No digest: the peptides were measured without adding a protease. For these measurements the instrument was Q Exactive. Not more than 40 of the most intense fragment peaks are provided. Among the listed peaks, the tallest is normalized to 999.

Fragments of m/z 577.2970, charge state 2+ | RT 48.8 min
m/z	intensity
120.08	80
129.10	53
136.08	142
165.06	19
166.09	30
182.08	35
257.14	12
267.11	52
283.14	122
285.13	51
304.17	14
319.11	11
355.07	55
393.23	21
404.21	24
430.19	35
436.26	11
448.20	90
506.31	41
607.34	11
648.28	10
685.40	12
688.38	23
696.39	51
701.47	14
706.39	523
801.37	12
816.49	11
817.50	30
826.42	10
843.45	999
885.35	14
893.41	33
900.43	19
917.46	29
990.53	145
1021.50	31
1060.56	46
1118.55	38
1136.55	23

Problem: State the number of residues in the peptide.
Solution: 9 amino acid residues.

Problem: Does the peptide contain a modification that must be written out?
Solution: No, none.

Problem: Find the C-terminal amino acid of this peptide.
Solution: The residue is phenylalanine (F).

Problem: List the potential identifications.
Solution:
1) YFHEALRAF (99%)

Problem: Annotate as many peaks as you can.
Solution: imm. Y = 136.08; y1 = 166.09; FH-28 internal = 257.14; HE internal = 267.11; a2 = 283.14; FH internal = 285.13; y3 = 393.23; b3-18 = 430.19; b3 = 448.20; y4 = 506.31; b5 = 648.28; y6-18 = 688.38; y6 = 706.39; y7-17 = 826.42; y7 = 843.45; b7-17 = 900.43; b7 = 917.46; y8 = 990.53